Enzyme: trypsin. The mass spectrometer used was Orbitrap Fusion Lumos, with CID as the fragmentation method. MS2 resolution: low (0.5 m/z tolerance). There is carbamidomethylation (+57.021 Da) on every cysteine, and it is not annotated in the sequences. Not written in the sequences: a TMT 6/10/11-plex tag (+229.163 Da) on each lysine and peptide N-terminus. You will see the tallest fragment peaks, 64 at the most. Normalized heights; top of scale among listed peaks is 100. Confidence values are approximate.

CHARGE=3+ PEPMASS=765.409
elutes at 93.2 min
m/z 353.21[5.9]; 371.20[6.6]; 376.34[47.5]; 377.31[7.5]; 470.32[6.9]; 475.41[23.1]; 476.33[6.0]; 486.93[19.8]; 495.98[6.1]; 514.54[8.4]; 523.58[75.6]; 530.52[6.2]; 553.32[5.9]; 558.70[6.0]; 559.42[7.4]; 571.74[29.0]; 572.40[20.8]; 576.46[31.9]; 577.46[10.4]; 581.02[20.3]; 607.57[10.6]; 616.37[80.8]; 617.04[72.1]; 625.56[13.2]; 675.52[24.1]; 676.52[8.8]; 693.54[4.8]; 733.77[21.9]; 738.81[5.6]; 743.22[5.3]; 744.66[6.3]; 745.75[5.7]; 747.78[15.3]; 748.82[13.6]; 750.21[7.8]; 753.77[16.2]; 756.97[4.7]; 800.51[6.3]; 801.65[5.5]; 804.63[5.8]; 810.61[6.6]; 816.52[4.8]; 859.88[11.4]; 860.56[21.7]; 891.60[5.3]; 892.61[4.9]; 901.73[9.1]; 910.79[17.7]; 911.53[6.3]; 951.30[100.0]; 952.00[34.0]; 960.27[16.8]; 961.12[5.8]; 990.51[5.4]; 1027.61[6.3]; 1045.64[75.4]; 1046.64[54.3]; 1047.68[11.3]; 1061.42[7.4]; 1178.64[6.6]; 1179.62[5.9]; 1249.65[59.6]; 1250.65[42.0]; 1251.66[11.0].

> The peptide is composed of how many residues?
Residues: 18.

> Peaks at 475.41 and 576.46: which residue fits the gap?
Measured gap 101.05 versus residue mass 101.05: a match to threonine (T).

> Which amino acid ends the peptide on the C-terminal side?
Lysine, i.e. K.

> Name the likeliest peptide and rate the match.
- ELSQESSSTAPGSEVTVK (firm)

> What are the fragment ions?
376.34 y1, 377.31 y1 isotope, 475.41 y2, 476.33 y2 isotope, 523.58 y8++, 576.46 y3, 577.46 y3 isotope, 581.02 b9-H2O++, 616.37 b10-H2O++, 625.56 b10++, 675.52 y4, 676.52 y4 isotope, 693.54 b12-H2O++, 810.61 b14++, 816.52 b5, 891.60 y6, 901.73 b16-H2O++, 910.79 b16++, 951.30 b17-H2O++, 960.27 b17++, 990.51 b7, 1027.61 y8-H2O, 1045.64 y8, 1046.64 y8 isotope, 1178.64 b9, 1179.62 b9 isotope, 1249.65 b10, 1250.65 b10 isotope

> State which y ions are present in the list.
y1, y2, y3, y4, y6 and y8.

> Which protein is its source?
Nuclear receptor coactivator 2 (Ncoa2, Q61026), residues 714 to 731.

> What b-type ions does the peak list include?
b5, b7, b9, b10, b14, b16 and b17.

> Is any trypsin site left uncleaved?
There are none.